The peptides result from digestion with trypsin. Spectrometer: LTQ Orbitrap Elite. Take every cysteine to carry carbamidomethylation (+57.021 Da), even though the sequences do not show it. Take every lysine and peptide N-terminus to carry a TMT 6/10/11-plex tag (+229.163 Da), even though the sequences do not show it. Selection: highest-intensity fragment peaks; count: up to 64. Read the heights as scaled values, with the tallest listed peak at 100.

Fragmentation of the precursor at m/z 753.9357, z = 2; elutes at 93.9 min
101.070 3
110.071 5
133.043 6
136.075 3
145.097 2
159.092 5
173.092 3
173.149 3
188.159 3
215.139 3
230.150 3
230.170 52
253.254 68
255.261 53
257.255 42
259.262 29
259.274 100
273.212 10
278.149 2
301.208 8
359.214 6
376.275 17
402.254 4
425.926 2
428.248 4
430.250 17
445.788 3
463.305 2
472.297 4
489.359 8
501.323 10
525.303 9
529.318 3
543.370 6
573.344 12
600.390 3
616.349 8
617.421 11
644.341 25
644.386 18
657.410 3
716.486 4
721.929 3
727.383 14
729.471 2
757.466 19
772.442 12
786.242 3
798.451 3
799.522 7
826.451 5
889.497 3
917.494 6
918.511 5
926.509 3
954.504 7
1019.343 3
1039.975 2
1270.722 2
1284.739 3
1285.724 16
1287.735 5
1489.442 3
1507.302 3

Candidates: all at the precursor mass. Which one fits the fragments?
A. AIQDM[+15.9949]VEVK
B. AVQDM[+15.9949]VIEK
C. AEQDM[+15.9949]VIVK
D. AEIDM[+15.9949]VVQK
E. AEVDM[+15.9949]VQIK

Answer: E (AEVDM[+15.9949]VQIK).

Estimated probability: 0.99
Interpreted peaks: 101.070 -> immonium Q, 230.170 -> whole tag, 273.212 -> a1, 301.208 -> b1, 376.275 -> y1, 402.254 -> a2, 430.250 -> b2, 489.359 -> y2, 501.323 -> a3, 529.318 -> b3, 600.390 -> y3-17, 616.349 -> a4, 617.421 -> y3, 644.341 -> b4, 716.486 -> y4, 721.929 -> prec-64(2+), 727.383 -> b5-64, 799.522 -> y5-64, 826.451 -> b6-64, 954.504 -> b7-64